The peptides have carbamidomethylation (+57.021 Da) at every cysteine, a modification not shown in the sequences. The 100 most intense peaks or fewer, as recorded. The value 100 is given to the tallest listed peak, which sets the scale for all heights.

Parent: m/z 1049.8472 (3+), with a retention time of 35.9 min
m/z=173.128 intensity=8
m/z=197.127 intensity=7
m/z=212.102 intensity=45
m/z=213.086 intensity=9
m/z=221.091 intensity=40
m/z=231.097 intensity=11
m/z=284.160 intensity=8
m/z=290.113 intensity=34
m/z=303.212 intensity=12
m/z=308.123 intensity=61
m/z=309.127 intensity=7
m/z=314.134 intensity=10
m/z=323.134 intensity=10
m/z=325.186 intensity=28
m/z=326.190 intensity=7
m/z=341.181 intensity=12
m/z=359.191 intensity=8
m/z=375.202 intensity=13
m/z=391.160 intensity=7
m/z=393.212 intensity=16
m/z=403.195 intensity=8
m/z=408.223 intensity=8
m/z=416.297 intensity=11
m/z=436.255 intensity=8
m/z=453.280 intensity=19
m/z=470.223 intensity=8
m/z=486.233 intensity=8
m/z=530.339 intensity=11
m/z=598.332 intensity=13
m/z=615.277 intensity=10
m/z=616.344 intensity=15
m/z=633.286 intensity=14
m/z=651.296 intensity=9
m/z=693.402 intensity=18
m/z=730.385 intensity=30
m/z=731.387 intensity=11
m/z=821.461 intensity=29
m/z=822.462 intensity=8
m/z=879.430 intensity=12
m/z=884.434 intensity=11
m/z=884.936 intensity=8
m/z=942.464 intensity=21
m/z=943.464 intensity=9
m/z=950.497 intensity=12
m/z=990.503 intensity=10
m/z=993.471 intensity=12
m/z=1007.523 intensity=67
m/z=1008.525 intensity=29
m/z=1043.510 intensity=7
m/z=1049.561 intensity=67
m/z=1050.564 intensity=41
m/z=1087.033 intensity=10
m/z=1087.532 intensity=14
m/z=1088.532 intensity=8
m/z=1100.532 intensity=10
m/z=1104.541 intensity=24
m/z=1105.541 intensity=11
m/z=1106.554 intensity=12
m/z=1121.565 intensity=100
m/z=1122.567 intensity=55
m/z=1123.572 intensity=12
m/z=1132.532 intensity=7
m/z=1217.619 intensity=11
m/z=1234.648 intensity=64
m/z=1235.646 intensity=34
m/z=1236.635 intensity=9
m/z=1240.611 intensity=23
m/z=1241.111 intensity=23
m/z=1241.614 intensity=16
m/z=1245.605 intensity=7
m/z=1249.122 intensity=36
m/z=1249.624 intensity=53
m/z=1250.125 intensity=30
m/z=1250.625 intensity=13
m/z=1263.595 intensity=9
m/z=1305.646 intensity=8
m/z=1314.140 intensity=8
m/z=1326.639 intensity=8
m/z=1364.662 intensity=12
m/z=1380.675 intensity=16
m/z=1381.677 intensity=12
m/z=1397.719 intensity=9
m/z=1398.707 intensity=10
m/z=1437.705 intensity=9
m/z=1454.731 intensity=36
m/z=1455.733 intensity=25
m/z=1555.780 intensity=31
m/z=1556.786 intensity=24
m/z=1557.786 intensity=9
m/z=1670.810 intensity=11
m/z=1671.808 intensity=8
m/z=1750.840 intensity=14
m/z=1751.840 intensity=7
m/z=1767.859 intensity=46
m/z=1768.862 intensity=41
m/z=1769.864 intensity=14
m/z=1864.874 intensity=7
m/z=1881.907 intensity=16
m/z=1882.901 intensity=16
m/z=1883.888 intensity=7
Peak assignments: 1121.565 (y9) | 1007.523 (y8) | 1234.648 (y10) | 308.123 (b3) | 1122.567 (y9 13C) | 1249.624 (y21++ 13C) | 1767.859 (y15) | 212.102 (internal PN) | 1768.862 (y15 13C) | 221.091 (b2) | 1249.122 (y21++) | 1454.731 (y12) | 1235.646 (y10 13C) | 290.113 (b3-H2O) | 1555.780 (y13) | 730.385 (internal PNIKYN) | 1250.125 (y21++ 13C2) | 821.461 (y6) | 1008.525 (y8 13C) | 325.186 (internal PNI) | 1455.733 (y12 13C) | 1104.541 (y9-NH3) | 1556.786 (y13 13C) | 1240.611 (y21-NH3++) | 1241.111 (y21-NH3++ 13C) | 453.280 (internal PNIK) | 693.402 (y5) | 1882.901 (y16 13C) | 1241.614 (y21-NH3++ 13C2) | 1881.907 (y16) | 1380.675 (b12) | 616.344 (internal PNIKY) | 1087.532 (y18++ 13C) | 633.286 (b6-H2O) | 1769.864 (y15 13C2) | 1250.625 (y21++ 13C3) | 1381.677 (b12 13C) | 1123.572 (y9 13C2) | 1106.554 (y9-NH3 13C2) | 950.497 (y7) | 303.212 (y2) | 1670.810 (y14) | 1105.541 (y9-NH3 13C) | 731.387 (internal PNIKYN 13C) | 530.339 (y4) | 231.097 (internal TE) | 416.297 (y3) | 884.434 (y15++) | 1217.619 (y10-NH3) | 990.503 (y8-NH3) | 314.134 (internal PDT) | 1087.033 (y18++) | 1437.705 (y12-NH3) | 1397.719 (y11) | 651.296 (b6) | 213.086 (internal PD) | 1557.786 (y13 13C2) | 1671.808 (y14 13C) | 884.936 (y15++ 13C) | 403.195 (b4-H2O) | 822.462 (y6 13C) | 359.191 (internal GSLT) | 309.127 (b3 13C) | 326.190 (internal PNI 13C) | 1864.874 (y16-NH3)
Best match: YGSLTEPNIKYNPDTGYLNGEQYNIRK, probability 0.99
Elemental formula: C140H211N37O46
Calculated mass: 3146.5309 Da
Bond coverage: 19 of 26
Protein's organism: Flavobacterium johnsoniae
Precursor neutral mass: 3146.520 Da

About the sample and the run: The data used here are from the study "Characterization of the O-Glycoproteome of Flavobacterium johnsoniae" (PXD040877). Organism of origin: Flavobacterium johnsoniae UW101. The sample: strain: UW101; extract: SDS-PAGE gel bands, trypsin digest. Digestion enzyme: trypsin. Mass spectrometer used: Orbitrap Fusion Lumos.